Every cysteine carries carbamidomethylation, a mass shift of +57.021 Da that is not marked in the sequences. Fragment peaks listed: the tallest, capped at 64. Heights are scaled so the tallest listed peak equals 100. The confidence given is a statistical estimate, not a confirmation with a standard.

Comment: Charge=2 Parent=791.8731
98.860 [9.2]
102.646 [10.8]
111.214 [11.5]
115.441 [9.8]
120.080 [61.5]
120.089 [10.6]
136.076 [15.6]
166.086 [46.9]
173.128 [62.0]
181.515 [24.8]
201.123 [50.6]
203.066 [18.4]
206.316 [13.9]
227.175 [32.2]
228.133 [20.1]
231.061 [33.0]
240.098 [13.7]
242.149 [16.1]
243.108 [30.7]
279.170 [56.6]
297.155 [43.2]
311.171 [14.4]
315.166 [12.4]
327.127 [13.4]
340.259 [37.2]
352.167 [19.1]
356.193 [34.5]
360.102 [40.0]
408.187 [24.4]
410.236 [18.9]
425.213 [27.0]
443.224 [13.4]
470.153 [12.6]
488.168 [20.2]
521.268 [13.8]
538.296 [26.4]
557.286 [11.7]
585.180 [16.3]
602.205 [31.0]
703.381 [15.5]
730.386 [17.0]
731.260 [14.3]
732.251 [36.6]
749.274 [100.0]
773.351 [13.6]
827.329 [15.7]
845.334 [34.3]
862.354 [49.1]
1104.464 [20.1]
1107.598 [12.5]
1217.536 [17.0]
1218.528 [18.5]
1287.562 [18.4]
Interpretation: DDEQNFIQNLSLF - 0.99
Error: +0.3 ppm
Cleavages seen: 10 of 12
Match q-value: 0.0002
Protein match: Exportin-1 (XPO1, O14980)
Labelled peaks:
120.08: imm. F
166.09: y1
173.13: internal-LS-28
201.12: internal-LS
203.07: a2
228.13: internal-NL
231.06: b2
242.15: internal-IQ
243.11: internal-QN
279.17: y2
297.16: internal-NLS-18
315.17: internal-NLS
356.19: internal-IQN
360.10: b3
443.22: internal-QNLS
470.15: b4-18
488.17: b4
585.18: b5-17
602.21: b5
703.38: y6-18
731.26: b6-18
732.25: b6-17
749.27: b6
845.33: b7-17
862.35: b7
1104.46: b9
1217.54: b10
1287.56: b11-17

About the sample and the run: The sample is from Homo sapiens. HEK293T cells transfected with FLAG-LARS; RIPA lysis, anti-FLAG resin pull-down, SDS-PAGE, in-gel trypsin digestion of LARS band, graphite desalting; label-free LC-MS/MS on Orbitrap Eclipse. enzyme=trypsin. Analysis was carried out on Orbitrap Eclipse.